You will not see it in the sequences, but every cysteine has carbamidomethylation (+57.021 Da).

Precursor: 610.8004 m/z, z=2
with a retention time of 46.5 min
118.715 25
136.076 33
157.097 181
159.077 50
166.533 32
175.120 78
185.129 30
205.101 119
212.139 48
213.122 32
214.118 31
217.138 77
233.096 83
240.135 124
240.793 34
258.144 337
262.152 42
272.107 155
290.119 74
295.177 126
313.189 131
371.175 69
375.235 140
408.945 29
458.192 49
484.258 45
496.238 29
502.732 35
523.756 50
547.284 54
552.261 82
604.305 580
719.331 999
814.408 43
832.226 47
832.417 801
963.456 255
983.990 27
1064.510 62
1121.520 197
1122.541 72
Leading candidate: VGTMLDGGDLSR, near certain, 99%
Theoretical neutral mass: 1219.5867 Da; Precursor mass error: -0.4 ppm; Intensity explained: 84%; Bond coverage: 10 of 11; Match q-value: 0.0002; From protein: Uromodulin (UMOD, P07911); Protein positions: 487-498; Order not fixed by the main ion series: G8-D9
Peak assignments:
157.097 b2
159.077 int(GT)
175.120 y1
205.101 int(TM-CO)
233.096 int(TM)
240.135 b3-H2O
258.144 b3
262.152 y2
272.107 int(GTM-H2O)
290.119 int(GTM)
371.175 b4-H2O
375.235 y3
484.258 b5-H2O
523.756 y10-H2O^2+
547.284 y5
552.261 y11-H2O^2+
604.305 y6
719.331 y7
814.408 y8-H2O
832.417 y8
963.456 y9
1064.510 y10
1121.520 y11

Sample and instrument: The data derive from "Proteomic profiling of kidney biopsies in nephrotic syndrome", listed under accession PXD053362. The biological source of the sample is Homo sapiens. Sample details: material: laser-microdissected kidney biopsy tissue (FFPE); clinical group: idiopathic nephrotic syndrome. The peptides come from proteins digested with trypsin. Run on Orbitrap Exploris 480, fragmented with HCD.